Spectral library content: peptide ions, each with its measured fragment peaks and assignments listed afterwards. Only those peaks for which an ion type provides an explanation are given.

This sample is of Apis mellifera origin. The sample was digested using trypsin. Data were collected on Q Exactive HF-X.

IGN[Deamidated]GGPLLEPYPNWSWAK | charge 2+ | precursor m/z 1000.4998
1148.5537 = 999 <y9>; 888.4380 = 517 <y7>;
1277.5980 = 332 <y10>; 1259.5852 = 198 <y10-H2O>;
1390.6812 = 195 <y11>; 582.3257 = 163 <a7>;
592.3094 = 103 <b7-H2O>; 610.3208 = 102 <b7>;
1600.8153 = 97 <y13>; 491.2624 = 93 <y4>;
479.2261 = 75 <b6-H2O>; 1051.5060 = 74 <y8>;
497.2362 = 71 <b6>; 211.1446 = 67 <int. PL>;
852.4445 = 63 <b9>; 404.2302 = 61 <y3>;
695.4092 = 57 <a8>; 469.2424 = 52 <a6>;
183.1496 = 50 <int. PL-CO>; 159.0921 = 49 <W immonium>;
218.1506 = 48 <y2>; 453.2713 = 44 <int. PLLE>;
212.1034 = 41 <int. PN>; 1131.5320 = 39 <y9-NH3>;
723.4035 = 39 <b8>; 372.1879 = 39 <a5>;
677.3417 = 38 <y5>; 324.2290 = 38 <int. PLL>;
268.1660 = 35 <int. GPL>; 705.3934 = 31 <b8-H2O>;
398.1839 = 30 <int. PNW>; 1503.7667 = 30 <y12>;
400.1847 = 29 <b5>; 485.2145 = 28 <int. PNWS>;
658.3011 = 28 <int. PYPNW>; 147.1133 = 27 <y1>;
871.4136 = 27 <y7-NH3>
Chance of being right: 95%

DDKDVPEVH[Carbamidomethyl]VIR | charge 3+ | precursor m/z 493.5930
906.5140 = 999 <y7>; 581.3511 = 146 <y4>;
340.7136 = 133 <y5++>; 175.1191 = 126 <y1>;
809.4661 = 99 <y6>; 227.1023 = 86 <int. PE>;
387.2717 = 81 <y3>; 110.0717 = 77 <H immonium>;
291.1792 = 74 <y4++>; 503.2968 = 72 <y8++>;
343.1957 = 49 <int. KDV>
Chance of being right: 90%

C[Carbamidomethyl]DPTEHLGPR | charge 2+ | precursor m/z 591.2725
906.4826 = 999 <y8>; 276.0657 = 135 <b2>;
579.3391 = 129 <y5>; 809.4291 = 107 <y7>;
708.3795 = 98 <y6>; 442.2802 = 90 <y4>;
329.1938 = 73 <y3>; 272.1726 = 51 <y2>;
582.7627 = 50 <precursor-NH3++>; 585.2032 = 49 <b5-H2O>;
133.0435 = 47 <a1>; 110.0720 = 31 <H immonium>;
175.1200 = 29 <y1>; 248.0699 = 28 <a2>;
199.1071 = 26 <int. PT>
Chance of being right: 99%